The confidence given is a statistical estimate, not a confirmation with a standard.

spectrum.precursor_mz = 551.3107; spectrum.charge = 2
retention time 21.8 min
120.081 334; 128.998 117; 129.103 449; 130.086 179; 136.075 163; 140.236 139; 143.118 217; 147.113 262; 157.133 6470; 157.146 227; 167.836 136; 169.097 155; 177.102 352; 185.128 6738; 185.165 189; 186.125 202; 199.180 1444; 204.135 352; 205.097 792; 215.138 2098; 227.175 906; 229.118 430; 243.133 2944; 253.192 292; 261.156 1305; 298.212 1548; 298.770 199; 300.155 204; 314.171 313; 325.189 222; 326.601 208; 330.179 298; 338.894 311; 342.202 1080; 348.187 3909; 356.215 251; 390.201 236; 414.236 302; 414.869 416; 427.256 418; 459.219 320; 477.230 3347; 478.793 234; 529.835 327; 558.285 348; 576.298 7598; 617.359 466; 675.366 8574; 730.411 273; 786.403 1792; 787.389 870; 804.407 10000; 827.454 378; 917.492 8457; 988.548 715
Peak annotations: 147.11 [y1], 204.14 [y2], 261.16 [y3], 348.19 [y4], 477.23 [y5], 576.30 [y6], 675.37 [y7], 804.41 [y8], 917.49 [y9], 185.13 [b2], 298.21 [b3], 427.26 [b4], 129.10 [y1-H2O], 130.09 [y1-NH3], 186.13 [y2-H2O], 330.18 [y4-H2O], 459.22 [y5-H2O], 558.29 [y6-H2O], 786.40 [y8-H2O], 787.39 [y8-NH3], 157.13 [a2], 199.18 [int. LL-CO], 215.14 [int. LE-CO], 227.18 [int. LL], 229.12 [int. EV], 243.13 [int. LE], 342.20 [int. LEV], 356.22 [int. LLE]
Best candidate: ALLEVVQ[+0.9840]SGGK [very high]
Molecular formula: C48H84N12O17 | Precursor error: -0.8 ppm | Share of listed intensity explained: 90% | Bond coverage: 9 of 10 | Stretches of unproven order: A1-L2

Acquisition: The sample analysed here came from Homo sapiens. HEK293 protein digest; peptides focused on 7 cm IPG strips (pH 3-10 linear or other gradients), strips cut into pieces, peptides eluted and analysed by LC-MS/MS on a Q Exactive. Proteins were cut into peptides with trypsin. The experiment used HCD for fragmentation.